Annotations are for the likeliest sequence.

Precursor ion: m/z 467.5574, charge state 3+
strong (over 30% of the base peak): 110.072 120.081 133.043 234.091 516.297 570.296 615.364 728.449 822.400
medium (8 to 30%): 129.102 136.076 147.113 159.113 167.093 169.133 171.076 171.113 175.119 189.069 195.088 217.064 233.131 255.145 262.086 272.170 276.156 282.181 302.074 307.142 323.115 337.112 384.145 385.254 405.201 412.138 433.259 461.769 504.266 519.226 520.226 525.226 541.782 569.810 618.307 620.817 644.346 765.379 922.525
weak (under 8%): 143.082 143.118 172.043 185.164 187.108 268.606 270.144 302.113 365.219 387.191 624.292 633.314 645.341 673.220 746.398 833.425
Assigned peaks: 110.072 is imm H | 133.043 is a1 | 167.093 is internal GH-28 | 175.119 is y1 | 195.088 is internal GH | 234.091 is a2 | 255.145 is y2-17 | 262.086 is b2 | 272.170 is y2 | 337.112 is b6(2+) | 385.254 is y3 | 412.138 is internal GC[Carbamidomethyl]GH | 433.259 is y7(2+) | 461.769 is y8(2+) | 516.297 is y4 | 541.782 is y9(2+) | 570.296 is y10(2+) | 615.364 is y5 | 620.817 is y11(2+) | 673.220 is b6 | 728.449 is y6 | 922.525 is y8
Putative peptide: C[Carbamidomethyl]TGC[Carbamidomethyl]GHLVMLPR [confident]
Theoretical neutral mass: 1399.6523 Da | Intensity explained: 48% | Bonds covered: 11 of 11 | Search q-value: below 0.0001 | Protein's organism: Liquorilactobacillus hordei
Likely interfering peptide: LGFNVEEK (2+, m/z 468.24): 147.113 is y1 | 171.113 is b2 | 276.156 is y2 | 504.266 is y4 | 618.307 is y5 | 765.379 is y6 | 822.400 is y7

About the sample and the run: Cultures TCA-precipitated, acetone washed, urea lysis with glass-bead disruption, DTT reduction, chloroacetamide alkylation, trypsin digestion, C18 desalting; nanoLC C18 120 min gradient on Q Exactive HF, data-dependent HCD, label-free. Experimental condition: organism: Liquorilactobacillus hordei; strain: TMW 1.1822; material: whole culture cells; treatment: none (single culture); time: 10 hour; medium: water kefir medium. The protein sample was treated with trypsin for digestion. For these measurements the instrument was Q Exactive HF and fragmentation was done by HCD.